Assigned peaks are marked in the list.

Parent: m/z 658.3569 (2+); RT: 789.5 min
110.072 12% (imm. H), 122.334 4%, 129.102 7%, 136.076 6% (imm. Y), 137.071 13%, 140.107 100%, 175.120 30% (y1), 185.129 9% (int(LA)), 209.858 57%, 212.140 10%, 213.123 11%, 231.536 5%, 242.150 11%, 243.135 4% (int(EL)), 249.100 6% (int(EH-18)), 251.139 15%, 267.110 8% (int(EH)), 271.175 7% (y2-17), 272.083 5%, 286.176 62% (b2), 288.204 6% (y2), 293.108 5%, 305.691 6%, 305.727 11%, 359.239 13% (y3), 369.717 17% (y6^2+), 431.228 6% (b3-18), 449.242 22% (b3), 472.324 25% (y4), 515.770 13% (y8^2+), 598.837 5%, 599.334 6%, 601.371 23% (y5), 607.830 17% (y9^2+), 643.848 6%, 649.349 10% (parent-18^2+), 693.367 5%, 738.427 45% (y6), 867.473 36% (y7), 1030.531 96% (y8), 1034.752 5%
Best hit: TK(prop)YEHELALR
Probability: 90%
Modified residues: propionylation on K2
Formula: C59H94N16O18
Share of listed intensity explained: 62%
Protein: Keratin, type I cytoskeletal 16 (KRT16, P08779)
Protein's organism: Homo sapiens
Residues whose order the peaks leave open: none

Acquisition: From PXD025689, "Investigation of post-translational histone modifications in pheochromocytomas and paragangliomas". Species of origin: Homo sapiens. Sample details: extract: histone enrichment, propionylation and phenyl isocyanate derivatisation. Digestion: trypsin. The measurements were made on Q Exactive HF.